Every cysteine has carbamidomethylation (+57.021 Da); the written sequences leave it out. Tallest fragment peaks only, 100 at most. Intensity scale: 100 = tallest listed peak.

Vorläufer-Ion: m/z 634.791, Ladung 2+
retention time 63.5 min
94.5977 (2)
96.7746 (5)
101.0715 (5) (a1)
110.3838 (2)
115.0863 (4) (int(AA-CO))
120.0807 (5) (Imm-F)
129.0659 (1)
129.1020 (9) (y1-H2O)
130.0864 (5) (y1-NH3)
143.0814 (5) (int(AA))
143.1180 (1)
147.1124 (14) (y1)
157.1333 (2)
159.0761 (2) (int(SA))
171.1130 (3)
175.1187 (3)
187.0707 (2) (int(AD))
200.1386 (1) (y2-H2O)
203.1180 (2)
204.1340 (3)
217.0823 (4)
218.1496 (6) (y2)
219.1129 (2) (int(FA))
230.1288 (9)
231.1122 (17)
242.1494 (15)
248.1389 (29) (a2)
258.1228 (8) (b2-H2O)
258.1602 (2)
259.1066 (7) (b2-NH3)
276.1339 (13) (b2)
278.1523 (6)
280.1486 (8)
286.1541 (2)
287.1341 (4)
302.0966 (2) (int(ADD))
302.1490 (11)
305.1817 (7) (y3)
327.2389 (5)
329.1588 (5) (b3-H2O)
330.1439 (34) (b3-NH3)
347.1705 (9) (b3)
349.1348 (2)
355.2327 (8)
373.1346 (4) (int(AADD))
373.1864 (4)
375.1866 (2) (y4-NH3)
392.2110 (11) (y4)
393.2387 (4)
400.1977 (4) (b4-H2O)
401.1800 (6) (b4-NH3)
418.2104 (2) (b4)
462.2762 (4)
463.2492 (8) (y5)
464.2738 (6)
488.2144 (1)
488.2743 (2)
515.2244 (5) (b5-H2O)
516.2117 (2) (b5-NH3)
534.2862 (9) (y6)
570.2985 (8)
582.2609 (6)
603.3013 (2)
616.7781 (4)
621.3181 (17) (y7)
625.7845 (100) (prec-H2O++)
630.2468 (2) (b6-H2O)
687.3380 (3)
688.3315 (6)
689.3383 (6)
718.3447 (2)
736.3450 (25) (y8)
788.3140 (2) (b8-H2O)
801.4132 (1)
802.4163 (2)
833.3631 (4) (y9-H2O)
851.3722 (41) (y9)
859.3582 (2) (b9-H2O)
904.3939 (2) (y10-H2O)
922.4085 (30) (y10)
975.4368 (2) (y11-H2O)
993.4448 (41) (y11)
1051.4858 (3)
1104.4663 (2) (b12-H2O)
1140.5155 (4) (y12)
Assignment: QFAADDSAASSAK
Match probability: 0.99
Mods: none
Elemental formula: C52H81N15O22
Calculated monoisotopic mass: 1267.5681 Da
Matched intensity: 73%
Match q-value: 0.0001
Observed mass: 1267.567 Da

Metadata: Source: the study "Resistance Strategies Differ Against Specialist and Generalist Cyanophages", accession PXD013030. Enzyme: trypsin. These are HCD spectra acquired on Q Exactive.